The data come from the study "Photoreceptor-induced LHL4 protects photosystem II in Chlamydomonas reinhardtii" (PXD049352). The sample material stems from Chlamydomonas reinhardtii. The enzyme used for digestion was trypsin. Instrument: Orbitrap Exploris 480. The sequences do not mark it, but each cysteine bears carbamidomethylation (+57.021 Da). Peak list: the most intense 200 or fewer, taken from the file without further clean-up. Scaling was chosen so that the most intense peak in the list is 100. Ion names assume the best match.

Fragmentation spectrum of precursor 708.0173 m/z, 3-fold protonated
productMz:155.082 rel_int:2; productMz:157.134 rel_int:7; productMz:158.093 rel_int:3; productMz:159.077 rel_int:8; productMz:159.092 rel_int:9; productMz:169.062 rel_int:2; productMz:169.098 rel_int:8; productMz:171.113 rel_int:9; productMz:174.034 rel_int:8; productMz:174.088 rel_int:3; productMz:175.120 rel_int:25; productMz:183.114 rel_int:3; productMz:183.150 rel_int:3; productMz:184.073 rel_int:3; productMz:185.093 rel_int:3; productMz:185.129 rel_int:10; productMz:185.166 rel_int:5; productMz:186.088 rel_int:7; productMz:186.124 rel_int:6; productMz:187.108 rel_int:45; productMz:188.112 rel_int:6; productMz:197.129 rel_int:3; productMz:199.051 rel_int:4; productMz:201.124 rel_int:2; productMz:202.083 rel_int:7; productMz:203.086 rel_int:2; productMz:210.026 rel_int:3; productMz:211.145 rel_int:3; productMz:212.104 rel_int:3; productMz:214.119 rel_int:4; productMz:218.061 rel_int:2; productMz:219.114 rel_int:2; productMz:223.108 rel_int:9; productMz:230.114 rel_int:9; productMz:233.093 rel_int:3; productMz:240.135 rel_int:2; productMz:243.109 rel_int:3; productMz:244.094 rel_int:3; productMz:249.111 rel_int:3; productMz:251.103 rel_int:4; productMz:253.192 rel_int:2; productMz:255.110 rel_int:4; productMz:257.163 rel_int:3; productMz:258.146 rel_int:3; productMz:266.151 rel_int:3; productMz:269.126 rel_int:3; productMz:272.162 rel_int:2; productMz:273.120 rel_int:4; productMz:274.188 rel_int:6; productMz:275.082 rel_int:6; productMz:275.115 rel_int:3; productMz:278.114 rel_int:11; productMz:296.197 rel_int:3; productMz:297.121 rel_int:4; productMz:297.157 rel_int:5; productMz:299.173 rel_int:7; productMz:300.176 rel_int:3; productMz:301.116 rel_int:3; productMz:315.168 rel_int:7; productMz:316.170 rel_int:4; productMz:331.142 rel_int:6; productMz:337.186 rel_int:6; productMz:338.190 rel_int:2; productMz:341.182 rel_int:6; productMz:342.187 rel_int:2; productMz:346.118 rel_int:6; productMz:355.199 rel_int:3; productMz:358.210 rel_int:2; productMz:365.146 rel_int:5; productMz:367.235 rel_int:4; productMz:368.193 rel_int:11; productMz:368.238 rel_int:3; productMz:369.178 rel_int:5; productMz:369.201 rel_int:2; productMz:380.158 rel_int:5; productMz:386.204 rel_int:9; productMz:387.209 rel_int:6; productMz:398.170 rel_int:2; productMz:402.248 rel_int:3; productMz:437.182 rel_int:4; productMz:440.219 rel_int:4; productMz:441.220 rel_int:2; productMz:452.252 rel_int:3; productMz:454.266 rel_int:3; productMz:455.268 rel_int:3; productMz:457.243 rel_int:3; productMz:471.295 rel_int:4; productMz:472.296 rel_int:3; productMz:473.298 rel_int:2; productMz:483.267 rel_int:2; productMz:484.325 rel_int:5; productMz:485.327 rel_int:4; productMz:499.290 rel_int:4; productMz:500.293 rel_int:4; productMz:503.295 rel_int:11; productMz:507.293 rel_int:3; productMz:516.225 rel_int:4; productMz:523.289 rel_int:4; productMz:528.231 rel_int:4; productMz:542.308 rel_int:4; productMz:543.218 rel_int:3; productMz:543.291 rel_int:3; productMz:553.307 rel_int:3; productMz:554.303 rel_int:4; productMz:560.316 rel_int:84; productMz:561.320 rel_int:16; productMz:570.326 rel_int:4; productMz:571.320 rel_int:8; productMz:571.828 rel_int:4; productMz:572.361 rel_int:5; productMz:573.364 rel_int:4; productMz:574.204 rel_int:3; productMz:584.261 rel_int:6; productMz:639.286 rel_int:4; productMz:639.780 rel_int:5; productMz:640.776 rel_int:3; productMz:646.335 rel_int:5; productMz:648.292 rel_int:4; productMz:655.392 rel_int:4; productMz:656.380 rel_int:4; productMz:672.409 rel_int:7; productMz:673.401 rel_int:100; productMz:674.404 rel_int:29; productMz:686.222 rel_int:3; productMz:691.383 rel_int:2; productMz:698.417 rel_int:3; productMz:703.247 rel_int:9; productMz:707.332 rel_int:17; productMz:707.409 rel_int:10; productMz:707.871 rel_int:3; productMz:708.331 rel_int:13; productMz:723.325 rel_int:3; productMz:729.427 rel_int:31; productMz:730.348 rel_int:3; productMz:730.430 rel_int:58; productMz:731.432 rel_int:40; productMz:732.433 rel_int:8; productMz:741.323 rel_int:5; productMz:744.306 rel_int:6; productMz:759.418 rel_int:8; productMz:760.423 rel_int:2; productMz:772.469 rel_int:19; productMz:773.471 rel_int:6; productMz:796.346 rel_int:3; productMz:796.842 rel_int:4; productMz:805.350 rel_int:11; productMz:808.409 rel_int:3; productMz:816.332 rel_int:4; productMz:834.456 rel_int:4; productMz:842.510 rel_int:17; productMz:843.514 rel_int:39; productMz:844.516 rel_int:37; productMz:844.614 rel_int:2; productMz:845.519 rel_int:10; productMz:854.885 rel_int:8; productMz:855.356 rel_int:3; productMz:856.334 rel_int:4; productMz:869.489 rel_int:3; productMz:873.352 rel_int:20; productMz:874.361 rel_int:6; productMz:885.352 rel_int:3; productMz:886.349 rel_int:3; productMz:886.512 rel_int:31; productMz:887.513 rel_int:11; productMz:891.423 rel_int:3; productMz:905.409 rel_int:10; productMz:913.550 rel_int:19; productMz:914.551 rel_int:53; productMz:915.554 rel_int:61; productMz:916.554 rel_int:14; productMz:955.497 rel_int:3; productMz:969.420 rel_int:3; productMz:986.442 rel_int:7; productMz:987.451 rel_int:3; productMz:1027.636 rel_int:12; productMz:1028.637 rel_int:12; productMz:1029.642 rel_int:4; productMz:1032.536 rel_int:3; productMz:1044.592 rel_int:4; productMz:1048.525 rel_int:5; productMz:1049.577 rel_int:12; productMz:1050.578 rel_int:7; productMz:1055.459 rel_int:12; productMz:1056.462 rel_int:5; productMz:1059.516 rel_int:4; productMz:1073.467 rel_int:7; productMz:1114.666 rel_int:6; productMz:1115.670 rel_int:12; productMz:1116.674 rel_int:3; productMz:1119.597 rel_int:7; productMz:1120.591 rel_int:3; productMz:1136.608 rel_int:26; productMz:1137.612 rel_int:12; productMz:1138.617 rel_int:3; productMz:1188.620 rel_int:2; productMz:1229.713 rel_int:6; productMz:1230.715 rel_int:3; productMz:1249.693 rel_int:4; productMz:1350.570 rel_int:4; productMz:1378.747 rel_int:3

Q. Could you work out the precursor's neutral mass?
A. The expression (m/z − 1.00728) × 3 evaluates to 2121.030 Da.

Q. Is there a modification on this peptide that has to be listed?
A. No modifications to list.

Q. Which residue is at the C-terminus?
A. Residue: arginine (R).

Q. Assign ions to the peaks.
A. 175.12 [y1], 274.19 [y2], 402.25 [y3], 503.30 [y4], 560.32 [y5], 673.40 [y6], 772.47 [y7], 886.51 [y8], 1049.58 [y9], 1136.61 [y10], 1249.69 [y11], 1378.75 [y12], 171.11 [b2], 331.14 [b3], 516.23 [b6], 744.31 [b9], 873.35 [b10], 986.44 [b11], 1073.47 [b12], 1350.57 [b14], 158.09 [y1-NH3], 257.16 [y2-NH3], 542.31 [y5-H2O], 543.29 [y5-NH3], 655.39 [y6-H2O], 656.38 [y6-NH3], 869.49 [y8-NH3], 856.33 [b10-NH3], 969.42 [b11-NH3], 1055.46 [b12-H2O], 186.09 [internal GGA], 243.11 [internal GGAG], 272.16 [internal LGT], 275.08 [internal CGG], 301.12 [internal GNE], 346.12 [internal CGGA], 365.15 [internal SYN], 561.32 [y5 M+1], 674.40 [y6 M+1], 773.47 [y7 M+1], 874.36 [b10 M+1], 887.51 [y8 M+1], 987.45 [b11 M+1], 1050.58 [y9 M+1], 1056.46 [b12-H2O M+1], 1137.61 [y10 M+1], 1138.62 [y10 M+2]

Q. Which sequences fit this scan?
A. {"AVCGGAGGNELSYNVLGTQVR": "secure"}
Another precursor seems to contribute: LANSLALGTSPIVR (2+, m/z 706.42): 185.13 [b2], 299.17 [b3], 386.20 [b4], 484.33 [y4], 499.29 [b5], 570.33 [b6], 672.41 [y6], 729.43 [y7], 842.51 [y8], 913.55 [y9]